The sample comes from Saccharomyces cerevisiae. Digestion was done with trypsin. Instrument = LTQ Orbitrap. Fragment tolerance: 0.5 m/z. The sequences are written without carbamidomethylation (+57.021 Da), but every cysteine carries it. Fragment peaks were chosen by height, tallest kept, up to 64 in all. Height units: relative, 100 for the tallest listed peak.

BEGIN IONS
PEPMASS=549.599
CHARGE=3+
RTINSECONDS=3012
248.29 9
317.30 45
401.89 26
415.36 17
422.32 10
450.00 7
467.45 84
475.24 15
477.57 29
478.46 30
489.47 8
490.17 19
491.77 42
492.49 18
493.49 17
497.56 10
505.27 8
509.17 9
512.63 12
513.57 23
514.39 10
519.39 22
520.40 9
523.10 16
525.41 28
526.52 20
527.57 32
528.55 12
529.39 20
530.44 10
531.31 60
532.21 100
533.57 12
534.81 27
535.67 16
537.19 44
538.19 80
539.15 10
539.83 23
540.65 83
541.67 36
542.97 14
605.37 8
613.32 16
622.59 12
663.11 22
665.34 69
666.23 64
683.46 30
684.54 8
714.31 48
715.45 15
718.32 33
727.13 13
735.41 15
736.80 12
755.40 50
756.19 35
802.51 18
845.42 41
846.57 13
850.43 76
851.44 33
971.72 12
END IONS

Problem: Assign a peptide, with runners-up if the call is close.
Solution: HGQVYEMHLNDAAR[Label:13C(6)]
P(correct): 0.99

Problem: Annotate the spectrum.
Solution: y7^2 (401.89) | b4 (422.32) | y8^2 (467.45) | b13^3 (489.47) | b8^2 (491.77) | y9^2 (532.21) | b10^2 (605.37) | y10^2 (613.32) | y11^2 or b11^2 (663.11) | y6 (665.34) | b6 (714.31) | b6 13C (715.45) | y12^2 (727.13) | y13^2 (755.40) | y7 (802.51) | b7 (845.42) | b7 13C (846.57)

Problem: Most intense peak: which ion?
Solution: The annotation at m/z 532.21 is y9^2, which stands for the last 9 residues (EMHLNDAAR), charge 2+.

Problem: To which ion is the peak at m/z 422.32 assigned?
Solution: At m/z 422.32 the ion is b4, which denotes the first 4 residues (HGQV), charge 1+.